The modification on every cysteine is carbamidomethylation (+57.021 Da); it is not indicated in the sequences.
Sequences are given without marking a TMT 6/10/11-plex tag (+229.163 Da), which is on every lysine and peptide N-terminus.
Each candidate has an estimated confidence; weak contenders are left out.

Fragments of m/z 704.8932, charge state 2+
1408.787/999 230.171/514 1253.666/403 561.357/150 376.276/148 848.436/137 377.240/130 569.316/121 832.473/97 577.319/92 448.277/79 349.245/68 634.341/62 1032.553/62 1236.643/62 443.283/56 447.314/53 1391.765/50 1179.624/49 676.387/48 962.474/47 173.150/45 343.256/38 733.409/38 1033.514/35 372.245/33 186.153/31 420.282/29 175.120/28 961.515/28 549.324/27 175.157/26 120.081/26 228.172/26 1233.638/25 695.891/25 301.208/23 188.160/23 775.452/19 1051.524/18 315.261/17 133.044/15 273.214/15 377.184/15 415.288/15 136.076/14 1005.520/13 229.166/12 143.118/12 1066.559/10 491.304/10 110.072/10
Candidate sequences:
* FAEGVDNAK, 99%
Mods: only the fixed ones
Formula: C57[13C]8H103N13[15N]2O19
Intensity explained: 71%
Bond coverage: 8 of 8
From protein: Phasin (phaP1, Q0KBV4)
Position in protein: 45-53
Taxon: Cupriavidus necator
Peptide ends: one end was not made by the enzyme
Peak annotations: 376.276: y1, 447.314: y2, 561.357: y3, 676.387: y4, 775.452: y5, 832.473: y6, 961.515: y7, 1032.553: y8, 377.240: b1, 448.277: b2, 577.319: b3, 634.341: b4, 733.409: b5, 848.436: b6, 962.474: b7, 1033.514: b8, 349.245: a1, 420.282: a2, 549.324: a3, 1005.520: a8, 695.891: prec-H2O 2+, 1408.787: prec, 120.081: immonium F, 230.171: whole tag

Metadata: Species sampled: Cupriavidus necator H16. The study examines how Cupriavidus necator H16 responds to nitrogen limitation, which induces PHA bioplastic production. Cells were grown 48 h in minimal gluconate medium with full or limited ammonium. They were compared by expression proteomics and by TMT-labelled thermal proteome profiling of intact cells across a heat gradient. Sample conditions: strain: H16; material: cells. Enzyme: trypsin. Note that the instrument was Q Exactive. Charge deconvolution was applied to those fragments whose charge was readable.